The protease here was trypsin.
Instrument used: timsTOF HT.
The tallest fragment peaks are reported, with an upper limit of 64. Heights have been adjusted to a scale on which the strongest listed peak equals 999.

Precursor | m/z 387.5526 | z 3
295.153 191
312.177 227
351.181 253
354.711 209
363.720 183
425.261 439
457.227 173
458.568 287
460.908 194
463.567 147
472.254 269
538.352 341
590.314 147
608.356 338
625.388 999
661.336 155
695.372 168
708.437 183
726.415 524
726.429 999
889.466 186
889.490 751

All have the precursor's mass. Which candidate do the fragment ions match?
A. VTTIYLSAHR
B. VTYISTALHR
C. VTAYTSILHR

C - VTAYTSILHR. b and y ions matched in the spectrum: 1 for A, 2 for B and 7 for C.

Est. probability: 99%
Peak labels: 312.177 y2 +HR, 425.261 y3 +L, 538.352 y4 +I, 625.388 y5 +S, 726.429 y6 +T, 363.720 y6^2, 889.490 y7 +Y, 295.153 y2-17, 608.356 y5-17, 354.711 y6-18^2, 472.254 y8-17^2